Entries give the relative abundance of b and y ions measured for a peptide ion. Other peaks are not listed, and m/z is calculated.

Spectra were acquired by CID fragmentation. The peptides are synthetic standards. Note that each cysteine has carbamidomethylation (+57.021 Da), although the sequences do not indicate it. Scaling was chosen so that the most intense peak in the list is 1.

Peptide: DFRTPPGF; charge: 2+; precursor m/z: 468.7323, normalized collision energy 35
166.086 -- 0.240 (y1)
223.108 -- 0.010 (y2)
263.103 -- 0.110 (b2)
309.156 -- 0.220 (b5 2+)
320.160 -- 0.410 (y3)
357.682 -- 0.830 (b6 2+)
386.193 -- 0.220 (b7 2+)
411.219 -- 0.050 (y7 2+)
417.213 -- 1.000 (y4)
419.204 -- 0.380 (b3)
518.261 -- 0.340 (y5)
520.251 -- 0.910 (b4)
617.304 -- 0.090 (b5)
674.362 -- 0.520 (y6)
714.357 -- 0.020 (b6)
771.378 -- 0.730 (b7)

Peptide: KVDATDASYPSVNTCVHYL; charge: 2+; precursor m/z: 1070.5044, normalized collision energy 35
343.198 -- 0.030 (b3)
432.224 -- 0.070 (y3)
515.282 -- 0.030 (b5)
630.309 -- 0.130 (b6)
691.323 -- 0.030 (y5)
701.346 -- 0.070 (b7)
788.378 -- 0.110 (b8)
792.371 -- 0.050 (y6)
805.362 -- 0.020 (b15 2+)
899.409 -- 0.010 (y16 2+)
906.414 -- 0.160 (y7)
923.425 -- 0.370 (b17 2+)
951.442 -- 0.570 (b9)
956.923 -- 0.010 (y17 2+)
1004.957 -- 0.330 (b18 2+)
1005.482 -- 0.230 (y8)
1006.457 -- 0.050 (y18 2+)
1048.495 -- 0.040 (b10)
1092.514 -- 0.030 (y9)
1135.527 -- 0.010 (b11)
1189.567 -- 1.000 (y10)
1234.595 -- 0.130 (b12)
1348.638 -- 0.030 (b13)
1352.630 -- 0.200 (y11)
1439.662 -- 0.150 (y12)
1449.686 -- 0.030 (b14)
1510.699 -- 0.210 (y13)
1609.716 -- 0.030 (b15)
1625.726 -- 0.050 (y14)
1708.785 -- 0.150 (b16)
1726.774 -- 0.040 (y15)
1797.811 -- 0.050 (y16)
1912.838 -- 0.020 (y17)

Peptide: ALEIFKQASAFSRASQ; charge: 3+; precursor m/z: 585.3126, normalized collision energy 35
185.128 -- 0.040 (b2)
234.108 -- 0.070 (y2)
305.146 -- 0.030 (y3)
314.171 -- 0.060 (b3)
348.177 -- 0.120 (y6 2+)
383.696 -- 0.060 (y7 2+)
415.742 -- 0.040 (b7 2+)
427.255 -- 0.090 (b4)
451.261 -- 0.070 (b8 2+)
461.247 -- 0.130 (y4)
462.730 -- 0.040 (y9 2+)
494.777 -- 0.190 (b9 2+)
526.760 -- 0.020 (y10 2+)
530.295 -- 0.190 (b10 2+)
548.279 -- 0.340 (y5)
574.324 -- 0.090 (b5)
590.807 -- 0.020 (y11 2+)
603.830 -- 0.100 (b11 2+)
647.346 -- 0.080 (b12 2+)
664.341 -- 0.170 (y12 2+)
695.347 -- 0.470 (y6)
702.419 -- 0.020 (b6)
720.883 -- 0.170 (y13 2+)
725.396 -- 0.220 (b13 2+)
760.915 -- 0.640 (b14 2+)
766.384 -- 0.130 (y7)
785.405 -- 0.390 (y14 2+)
804.431 -- 1.000 (b15 2+)
830.477 -- 0.030 (b7)
853.416 -- 0.050 (y8)
901.514 -- 0.040 (b8)
988.546 -- 0.040 (b9)
1059.583 -- 0.110 (b10)

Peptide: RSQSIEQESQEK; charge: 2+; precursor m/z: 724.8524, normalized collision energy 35
244.140 -- 0.028 (b2)
276.155 -- 0.111 (y2)
372.199 -- 0.056 (b3)
404.214 -- 0.042 (y3)
439.199 -- 0.028 (y7 2+)
459.231 -- 0.139 (b4)
491.246 -- 0.528 (y4)
523.249 -- 0.042 (b9 2+)
572.315 -- 0.389 (b5)
587.278 -- 0.014 (b10 2+)
620.289 -- 0.167 (y5)
646.802 -- 0.042 (y11 2+)
651.800 -- 0.042 (b11 2+)
701.358 -- 0.708 (b6)
748.347 -- 0.167 (y6)
829.416 -- 0.333 (b7)
877.390 -- 0.222 (y7)
958.459 -- 1.000 (b8)
990.474 -- 0.028 (y8)
1045.491 -- 0.319 (b9)
1077.506 -- 0.056 (y9)
1173.549 -- 0.375 (b10)
1205.564 -- 0.014 (y10)
1292.596 -- 0.042 (y11)
1302.592 -- 0.458 (b11)

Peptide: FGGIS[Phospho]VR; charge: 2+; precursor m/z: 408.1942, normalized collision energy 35
175.119 -- 0.170 (y1)
205.097 -- 0.680 (b2)
262.119 -- 0.180 (b3)
274.187 -- 0.270 (y2)
306.149 -- 0.070 (y5 2+)
334.660 -- 0.040 (y6 2+)
375.203 -- 0.210 (b4)
441.186 -- 0.540 (y3)
542.201 -- 0.020 (b5)
554.270 -- 0.130 (y4)
611.291 -- 1.000 (y5)
641.269 -- 0.030 (b6)
668.313 -- 0.750 (y6)

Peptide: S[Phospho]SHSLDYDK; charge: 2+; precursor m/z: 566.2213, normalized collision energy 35
262.140 -- 0.040 (y2)
392.097 -- 0.080 (b3)
425.203 -- 0.600 (y3)
439.206 -- 0.320 (y7 2+)
479.129 -- 0.020 (b4)
482.722 -- 0.380 (y8 2+)
493.169 -- 0.110 (b8 2+)
540.230 -- 0.140 (y4)
592.213 -- 0.030 (b5)
653.314 -- 0.080 (y5)
707.240 -- 0.270 (b6)
740.346 -- 1.000 (y6)
870.303 -- 0.060 (b7)
877.405 -- 0.010 (y7)
985.330 -- 0.100 (b8)

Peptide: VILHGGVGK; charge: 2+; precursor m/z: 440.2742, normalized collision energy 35
147.113 -- 0.040 (y1)
204.134 -- 0.030 (y2)
213.160 -- 0.330 (b2)
277.656 -- 0.090 (y6 2+)
303.203 -- 0.010 (y3)
326.244 -- 0.060 (b3)
334.198 -- 0.780 (y7 2+)
360.224 -- 0.020 (y4)
390.740 -- 0.180 (y8 2+)
417.246 -- 0.240 (y5)
463.303 -- 0.090 (b4)
520.324 -- 0.020 (b5)
554.305 -- 0.610 (y6)
577.346 -- 0.030 (b6)
667.389 -- 1.000 (y7)
676.414 -- 0.060 (b7)
733.436 -- 0.070 (b8)
780.473 -- 0.030 (y8)

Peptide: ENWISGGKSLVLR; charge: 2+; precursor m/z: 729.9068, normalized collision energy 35
244.093 -- 0.070 (b2)
288.203 -- 0.050 (y2)
387.271 -- 0.050 (y3)
430.172 -- 0.240 (b3)
436.717 -- 0.020 (b8 2+)
458.782 -- 0.090 (y9 2+)
480.233 -- 0.030 (b9 2+)
500.355 -- 0.050 (y4)
515.324 -- 0.120 (y10 2+)
536.775 -- 0.020 (b10 2+)
543.256 -- 0.060 (b4)
586.309 -- 0.040 (b11 2+)
587.388 -- 0.190 (y5)
608.364 -- 0.320 (y11 2+)
630.288 -- 0.030 (b5)
642.851 -- 0.040 (b12 2+)
665.385 -- 0.240 (y12 2+)
687.310 -- 0.040 (b6)
715.482 -- 0.080 (y6)
772.504 -- 0.090 (y7)
829.525 -- 0.410 (y8)
872.426 -- 0.010 (b8)
916.557 -- 1.000 (y9)
959.458 -- 0.010 (b9)
1029.641 -- 0.250 (y10)
1072.542 -- 0.020 (b10)
1171.611 -- 0.020 (b11)
1215.721 -- 0.040 (y11)
1284.695 -- 0.020 (b12)

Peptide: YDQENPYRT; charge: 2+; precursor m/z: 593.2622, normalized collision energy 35
276.167 -- 0.060 (y2)
279.098 -- 0.050 (b2)
390.188 -- 0.030 (y6 2+)
407.156 -- 0.060 (b3)
439.230 -- 0.050 (y3)
454.217 -- 0.100 (y7 2+)
511.731 -- 0.080 (y8 2+)
533.733 -- 1.000 (b8 2+)
536.283 -- 0.860 (y4)
650.242 -- 0.580 (b5)
747.294 -- 0.010 (b6)
779.368 -- 0.170 (y6)
907.427 -- 0.090 (y7)
910.358 -- 0.070 (b7)
1022.454 -- 0.040 (y8)
1066.459 -- 0.020 (b8)

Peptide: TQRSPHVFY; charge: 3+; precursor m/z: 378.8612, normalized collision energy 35
182.081 -- 0.300 (y1)
329.150 -- 0.030 (y2)
354.183 -- 0.040 (b6 2+)
403.717 -- 0.240 (b7 2+)
428.218 -- 0.040 (y3)
453.235 -- 0.030 (y7 2+)
477.251 -- 1.000 (b8 2+)
517.264 -- 0.020 (y8 2+)

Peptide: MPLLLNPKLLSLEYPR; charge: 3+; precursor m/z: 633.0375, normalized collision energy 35
229.101 -- 0.020 (b2)
272.172 -- 0.020 (y2)
339.184 -- 0.020 (y5 2+)
342.185 -- 0.110 (b3)
382.701 -- 0.020 (y6 2+)
435.235 -- 0.130 (y3)
439.243 -- 0.020 (y7 2+)
454.275 -- 0.030 (b8 2+)
455.269 -- 0.070 (b4)
510.817 -- 0.060 (b9 2+)
559.832 -- 0.030 (y9 2+)
564.278 -- 0.180 (y4)
567.359 -- 0.050 (b10 2+)
568.353 -- 0.130 (b5)
608.358 -- 0.090 (y10 2+)
610.875 -- 0.060 (b11 2+)
665.380 -- 0.190 (y11 2+)
667.417 -- 0.030 (b12 2+)
677.362 -- 0.100 (y5)
682.396 -- 0.090 (b6)
721.922 -- 0.530 (y12 2+)
731.939 -- 0.060 (b13 2+)
764.394 -- 0.260 (y6)
778.464 -- 0.430 (y13 2+)
779.448 -- 0.110 (b7)
813.470 -- 0.020 (b14 2+)
835.006 -- 0.630 (y14 2+)
877.478 -- 0.140 (y7)
883.532 -- 1.000 (y15 2+)
907.543 -- 0.040 (b8)
990.562 -- 0.090 (y8)
1020.627 -- 0.030 (b9)
1133.712 -- 0.020 (b10)
1215.710 -- 0.020 (y10)

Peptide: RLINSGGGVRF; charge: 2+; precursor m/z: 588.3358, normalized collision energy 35
166.086 -- 0.010 (y1)
270.192 -- 0.050 (b2)
296.664 -- 0.030 (y6 2+)
322.187 -- 0.040 (y2)
340.180 -- 0.020 (y7 2+)
349.701 -- 0.010 (b7 2+)
378.212 -- 0.030 (b8 2+)
383.277 -- 0.140 (b3)
421.256 -- 0.030 (y3)
427.746 -- 0.020 (b9 2+)
453.743 -- 0.020 (y9 2+)
478.277 -- 0.030 (y4)
497.319 -- 0.440 (b4)
505.796 -- 1.000 (b10 2+)
510.285 -- 0.010 (y10 2+)
535.299 -- 0.050 (y5)
592.320 -- 0.060 (y6)
641.373 -- 0.090 (b6)
679.352 -- 0.140 (y7)
698.394 -- 0.140 (b7)
755.416 -- 0.400 (b8)
793.395 -- 0.200 (y8)
854.484 -- 0.520 (b9)
906.479 -- 0.240 (y9)
1010.585 -- 0.050 (b10)
1019.563 -- 0.300 (y10)

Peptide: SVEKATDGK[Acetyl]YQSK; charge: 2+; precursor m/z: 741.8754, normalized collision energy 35
234.145 -- 0.050 (y2)
316.150 -- 0.030 (b3)
362.203 -- 0.050 (y3)
444.245 -- 0.060 (b4)
515.282 -- 0.200 (b5)
525.267 -- 0.170 (y4)
584.304 -- 0.360 (y10 2+)
616.330 -- 0.070 (b6)
648.825 -- 0.320 (y11 2+)
668.823 -- 0.020 (b12 2+)
695.372 -- 0.050 (y5)
698.359 -- 0.020 (y12 2+)
731.357 -- 0.660 (b7)
752.394 -- 1.000 (y6)
788.378 -- 0.010 (b8)
867.421 -- 0.250 (y7)
958.484 -- 0.100 (b9)
968.468 -- 0.640 (y8)
1039.505 -- 0.750 (y9)
1121.547 -- 0.080 (b10)
1167.600 -- 0.090 (y10)
1249.606 -- 0.110 (b11)
1296.643 -- 0.060 (y11)
1336.638 -- 0.040 (b12)